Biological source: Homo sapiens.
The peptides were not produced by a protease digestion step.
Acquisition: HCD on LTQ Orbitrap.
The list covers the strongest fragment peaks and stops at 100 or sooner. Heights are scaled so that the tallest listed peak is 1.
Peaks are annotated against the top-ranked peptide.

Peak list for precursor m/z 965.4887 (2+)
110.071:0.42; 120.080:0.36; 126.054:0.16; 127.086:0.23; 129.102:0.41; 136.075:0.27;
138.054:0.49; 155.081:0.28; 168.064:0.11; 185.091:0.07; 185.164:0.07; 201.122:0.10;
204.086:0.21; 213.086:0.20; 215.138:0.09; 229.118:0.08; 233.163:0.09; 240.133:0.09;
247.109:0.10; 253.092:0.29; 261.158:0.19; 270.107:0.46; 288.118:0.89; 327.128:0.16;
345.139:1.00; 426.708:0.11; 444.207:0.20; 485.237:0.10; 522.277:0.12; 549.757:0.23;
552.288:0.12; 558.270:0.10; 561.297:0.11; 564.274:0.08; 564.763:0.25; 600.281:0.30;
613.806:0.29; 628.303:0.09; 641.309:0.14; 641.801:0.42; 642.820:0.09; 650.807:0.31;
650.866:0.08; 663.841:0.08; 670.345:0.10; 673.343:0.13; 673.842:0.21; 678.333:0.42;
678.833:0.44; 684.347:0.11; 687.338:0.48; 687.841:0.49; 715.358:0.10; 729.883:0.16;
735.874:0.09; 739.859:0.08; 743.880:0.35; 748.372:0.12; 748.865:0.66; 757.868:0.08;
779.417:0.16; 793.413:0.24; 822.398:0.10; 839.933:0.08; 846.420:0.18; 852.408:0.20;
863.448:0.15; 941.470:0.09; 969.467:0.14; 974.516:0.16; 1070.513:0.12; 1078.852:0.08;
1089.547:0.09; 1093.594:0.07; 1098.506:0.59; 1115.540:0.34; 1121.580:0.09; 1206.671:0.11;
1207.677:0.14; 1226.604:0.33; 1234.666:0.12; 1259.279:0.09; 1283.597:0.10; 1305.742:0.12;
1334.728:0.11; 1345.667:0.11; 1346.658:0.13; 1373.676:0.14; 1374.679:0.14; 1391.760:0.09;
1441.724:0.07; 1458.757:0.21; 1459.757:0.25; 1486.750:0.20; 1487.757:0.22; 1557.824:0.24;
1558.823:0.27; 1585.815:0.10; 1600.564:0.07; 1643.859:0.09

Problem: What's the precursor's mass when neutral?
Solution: The value is 1928.963 Da, the product of (m/z − 1.00728) and 2.

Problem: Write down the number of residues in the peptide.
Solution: 16 residues in total.

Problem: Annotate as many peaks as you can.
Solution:
288.118,y3 +PDG
345.139,y4 +G
444.207,y5 +V
253.092,b2 +HD
522.277,b4 +IR
822.398,b6 +WN
969.467,b7 +F
1098.506,b8 +E
549.757,b8++
1226.604,b9 +K
613.806,b9++
1373.676,b10 +F
687.338,b10++
1486.750,b11 +L
743.880,b11++
1585.815,b12 +V
793.413,b12++
270.107,y3-H2O
327.128,y4-H2O
678.333,b10-H2O++
941.470,a7
1070.513,a8
1345.667,a10
1458.757,a11
1557.824,a12
110.071,immonium H
120.080,immonium F
678.833,b10-H2O++ 13C
687.841,b10++ 13C
1374.679,b10 13C
1459.757,a11 13C
1487.757,b11 13C
1558.823,a12 13C

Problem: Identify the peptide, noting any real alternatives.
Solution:
1. HDIRWNFEKFLVGPDG [confident, 99%]

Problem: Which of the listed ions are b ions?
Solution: b2, b4, b6, b7, b8, b9, b10, b11 and b12.

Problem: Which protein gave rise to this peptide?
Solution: Epididymal secretory glutathione peroxidase (GPX5, O75715), residues 177 to 192; it is shared, with other genes numbering 2.

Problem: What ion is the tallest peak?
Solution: m/z 345.139: y4, the last 4 residues (GPDG), charge 1+.

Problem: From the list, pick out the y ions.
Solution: y3, y4 and y5.